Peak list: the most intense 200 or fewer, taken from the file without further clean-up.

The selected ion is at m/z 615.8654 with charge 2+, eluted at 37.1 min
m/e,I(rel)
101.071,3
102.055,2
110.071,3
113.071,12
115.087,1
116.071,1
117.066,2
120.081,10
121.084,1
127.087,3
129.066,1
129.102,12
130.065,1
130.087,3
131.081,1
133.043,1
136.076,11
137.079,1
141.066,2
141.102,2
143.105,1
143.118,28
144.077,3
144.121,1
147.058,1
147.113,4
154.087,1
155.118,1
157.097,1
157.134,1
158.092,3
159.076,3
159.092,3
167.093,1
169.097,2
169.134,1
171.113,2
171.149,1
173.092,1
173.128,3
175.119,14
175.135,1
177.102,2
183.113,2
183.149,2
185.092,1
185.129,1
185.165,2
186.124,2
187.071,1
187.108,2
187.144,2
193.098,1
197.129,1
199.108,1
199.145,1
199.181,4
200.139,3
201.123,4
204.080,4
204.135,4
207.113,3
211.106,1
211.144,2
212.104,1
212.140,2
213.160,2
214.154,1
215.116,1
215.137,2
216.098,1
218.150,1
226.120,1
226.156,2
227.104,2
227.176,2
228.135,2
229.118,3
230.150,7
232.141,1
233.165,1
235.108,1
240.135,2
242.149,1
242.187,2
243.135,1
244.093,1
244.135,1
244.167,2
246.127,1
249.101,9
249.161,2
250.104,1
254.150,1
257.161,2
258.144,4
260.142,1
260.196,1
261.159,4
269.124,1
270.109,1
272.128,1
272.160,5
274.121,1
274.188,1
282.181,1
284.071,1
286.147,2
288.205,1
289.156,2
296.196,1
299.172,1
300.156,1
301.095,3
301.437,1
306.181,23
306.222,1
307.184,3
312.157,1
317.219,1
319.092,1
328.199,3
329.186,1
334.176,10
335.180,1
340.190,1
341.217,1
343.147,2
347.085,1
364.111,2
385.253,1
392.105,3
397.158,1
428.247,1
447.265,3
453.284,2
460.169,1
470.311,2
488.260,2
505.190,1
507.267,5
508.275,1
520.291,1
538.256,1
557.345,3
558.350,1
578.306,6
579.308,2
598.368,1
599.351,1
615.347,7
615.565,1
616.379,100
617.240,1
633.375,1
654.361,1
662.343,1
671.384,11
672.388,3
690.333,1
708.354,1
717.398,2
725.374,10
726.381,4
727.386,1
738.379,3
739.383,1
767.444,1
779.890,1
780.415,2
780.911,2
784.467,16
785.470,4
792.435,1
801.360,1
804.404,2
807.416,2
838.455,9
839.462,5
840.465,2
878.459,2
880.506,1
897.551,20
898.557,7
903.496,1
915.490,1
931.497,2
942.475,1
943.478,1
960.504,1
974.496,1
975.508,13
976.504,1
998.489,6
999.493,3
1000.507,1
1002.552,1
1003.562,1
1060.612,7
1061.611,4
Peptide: [Carbamidomethyl]-LYLINSPVVR
Chance of being right: 85%
PTMs: carbamidomethylation on the N-terminus | Molecular formula: C57H95N15O15 | Theoretical neutral mass: 1229.7132 Da | Intensity explained: 29% | Bond coverage: 8 of 9 | From protein: Isoleucine--tRNA ligase, cytoplasmic (IARS1, A0A5F5PJ23) | Position in protein: 818-827 | Taxon: Equus caballus | Neutral mass: 1229.716 Da | Order not fixed by the main ion series: P7-V8
What each peak is: 175.12 is y(1), 274.19 is y(2), 470.31 is y(4), 557.35 is y(5), 671.38 is y(6), 784.47 is y(7), 897.55 is y(8), 1060.61 is y(9), 171.11 is b(1), 334.18 is b(2), 447.27 is b(3), 158.09 is y(1)-NH3, 257.16 is y(2)-NH3, 453.28 is y(4)-NH3, 654.36 is y(6)-NH3, 767.44 is y(7)-NH3, 143.12 is a(1), 306.18 is a(2), 296.20 is int(PVV), 341.22 is int(LIN), 136.08 is immonium Y, 137.08 is immonium Y M+1, 144.12 is a(1) M+1, 307.18 is a(2) M+1, 335.18 is b(2) M+1, 558.35 is y(5) M+1, 672.39 is y(6) M+1, 785.47 is y(7) M+1, 898.56 is y(8) M+1, 1061.61 is y(9) M+1

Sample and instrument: Source species: Equus caballus. The proteins had been digested by trypsin. How were the spectra acquired? On Q Exactive HF, using HCD.